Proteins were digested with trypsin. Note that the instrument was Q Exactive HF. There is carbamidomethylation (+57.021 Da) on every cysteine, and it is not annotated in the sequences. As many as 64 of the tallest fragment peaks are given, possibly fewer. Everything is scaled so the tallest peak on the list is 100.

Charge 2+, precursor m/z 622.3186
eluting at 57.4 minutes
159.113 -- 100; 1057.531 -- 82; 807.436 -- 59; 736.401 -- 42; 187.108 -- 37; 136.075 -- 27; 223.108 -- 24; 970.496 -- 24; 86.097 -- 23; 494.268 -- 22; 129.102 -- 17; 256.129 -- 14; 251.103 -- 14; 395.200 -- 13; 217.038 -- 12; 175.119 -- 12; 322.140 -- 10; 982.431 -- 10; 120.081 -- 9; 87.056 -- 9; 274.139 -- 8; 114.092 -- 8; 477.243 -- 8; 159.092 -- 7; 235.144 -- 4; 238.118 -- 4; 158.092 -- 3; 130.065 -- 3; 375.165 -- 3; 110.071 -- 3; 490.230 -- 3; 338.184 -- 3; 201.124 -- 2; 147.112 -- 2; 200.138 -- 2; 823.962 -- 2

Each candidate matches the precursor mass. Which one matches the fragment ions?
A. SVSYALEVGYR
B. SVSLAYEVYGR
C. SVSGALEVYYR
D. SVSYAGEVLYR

Option: A; peptide: SVSYALEVGYR.

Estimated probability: 0.99
Assigned peaks: imm(L/I) 86.10 | imm(Y) 136.08 | y1-NH3 158.09 | a2 159.11 | y1 175.12 | b2 187.11 | internal-SY-CO 223.11 | internal-SY 251.10 | b3-H2O 256.13 | b3 274.14 | internal-SYA 322.14 | y2 338.18 | y3 395.20 | y4-NH3 477.24 | b5-H2O 490.23 | y4 494.27 | y6 736.40 | y7 807.44 | y8 970.50 | y9 1057.53